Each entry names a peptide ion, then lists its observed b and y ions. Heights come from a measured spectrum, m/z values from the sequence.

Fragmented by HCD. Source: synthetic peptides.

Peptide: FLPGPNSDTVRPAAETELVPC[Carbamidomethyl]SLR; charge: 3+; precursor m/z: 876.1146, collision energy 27
175.119	3	y1
261.160	17	b2
316.663	7	y5++
632.318	38	y5
713.362	3	b7
731.387	6	y6
776.891	3	b15++
827.415	15	b16++
849.454	4	y15++
899.978	17	y16++
957.491	10	y17++
973.514	6	y8
1001.007	16	y18++
1058.029	5	y19++
1074.561	4	y9
1106.555	25	y20++
1135.066	27	y21++
1183.592	100	y22++

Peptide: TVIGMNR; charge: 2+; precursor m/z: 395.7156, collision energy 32
175.119	11	y1
201.123	22	b2
289.162	2	y2
295.658	1	y5++
420.202	5	y3
477.224	52	y4
590.308	100	y5
689.376	3	y6

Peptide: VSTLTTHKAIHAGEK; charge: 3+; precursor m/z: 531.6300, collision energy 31
147.113	6	y1
187.108	18	b2
271.140	3	y5++
276.155	2	y2
288.155	2	b3
333.177	6	y3
404.214	10	y4
427.248	2	y8++
470.267	2	b9++
495.778	9	y9++
502.287	1	b5
541.273	10	y5
546.301	8	y10++
596.825	32	y11++
653.367	22	y12++
654.357	10	y6
703.891	65	y13++
723.889	2	b14++
725.394	14	y7
747.407	100	y14++
853.489	8	y8
990.548	4	y9
1091.596	3	y10
1192.643	1	y11

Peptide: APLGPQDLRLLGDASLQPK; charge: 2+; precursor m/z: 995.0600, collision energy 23
147.113	7	y1
244.166	85	y2
372.224	13	y3
643.377	58	y6
679.341	29	b7
815.426	10	y8
854.473	27	y16++
873.481	100	b17++
911.015	54	y17++
922.007	7	b18++
959.541	10	y18++
1310.779	23	y12
1346.743	40	b13
1617.896	16	b16
1745.954	57	b17

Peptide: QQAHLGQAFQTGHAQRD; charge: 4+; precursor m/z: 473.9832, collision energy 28
233.114	2	b4++
257.124	13	b2
289.656	3	b5++
290.146	7	y2
313.654	42	y5++
318.167	10	b6++
342.165	20	y6++
353.837	10	y9+++
382.196	4	b7++
392.688	54	y7++
417.714	3	b8++
418.204	27	y3
420.202	21	y11+++
439.209	16	y12+++
456.718	44	y8++
465.220	40	b4
476.904	3	y13+++
489.242	81	y4
491.249	7	b9++
522.590	16	y14+++
530.252	100	y9++
535.262	5	b15+++
546.269	29	y15+++
565.771	99	y10++
578.305	7	b5
588.956	3	y16+++
626.300	57	y5
629.800	16	y11++
635.326	36	b6
658.311	68	y12++
683.322	54	y6
714.853	17	y13++
763.385	2	b7
784.370	70	y7
834.422	2	b8
912.428	22	y8
1059.497	8	y9
1130.534	6	y10

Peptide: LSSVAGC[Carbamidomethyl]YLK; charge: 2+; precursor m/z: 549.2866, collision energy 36
147.113	32	y1
201.123	25	b2
260.197	17	y2
288.155	3	b3
356.178	2	y6++
423.260	19	y3
583.291	12	y4
640.312	46	y5
711.349	100	y6
810.418	20	y7
838.376	1	b8
897.450	42	y8
984.482	34	y9

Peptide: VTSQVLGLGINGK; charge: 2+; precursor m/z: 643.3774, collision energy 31
147.113	5	y1
201.123	37	b2
204.134	10	y2
288.155	1	b3
301.187	1	y6++
318.177	32	y3
386.240	1	y8++
416.214	27	b4
431.261	8	y4
488.283	39	y5
499.803	1	y10++
515.282	9	b5
543.319	1	y11++
593.843	2	y12++
601.367	15	y6
628.366	3	b6
658.388	93	y7
685.388	1	b7
771.472	100	y8
798.472	1	b8
855.493	1	b9
870.541	61	y9
998.599	9	y10
1085.631	26	y11
1186.679	5	y12

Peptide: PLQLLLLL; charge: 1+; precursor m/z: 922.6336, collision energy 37
211.144	43	b2
339.203	100	b3
452.287	36	b4
565.371	19	b5

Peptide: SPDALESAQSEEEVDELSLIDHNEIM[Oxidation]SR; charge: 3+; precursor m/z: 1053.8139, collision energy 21
175.119	2	y1
185.092	4	b2
300.119	16	b3
371.156	37	b4
451.711	6	y7++
484.240	53	b5
613.283	62	b6
665.825	3	y11++
700.315	14	b7
722.367	4	y12++
765.356	4	y6
771.352	22	b8
844.401	6	y14++
893.936	6	y15++
899.411	26	b9
902.415	4	y7
958.457	8	y16++
986.443	7	b10
1017.442	6	y8
1022.978	14	y17++
1087.500	22	y18++
1115.485	4	b11
1130.526	5	y9
1131.016	60	y19++
1195.045	66	y20++
1230.563	46	y21++
1243.610	3	y10
1274.079	100	y22++
1319.586	3	b24++
1338.601	86	y23++
1395.143	27	y24++
1488.175	3	y26++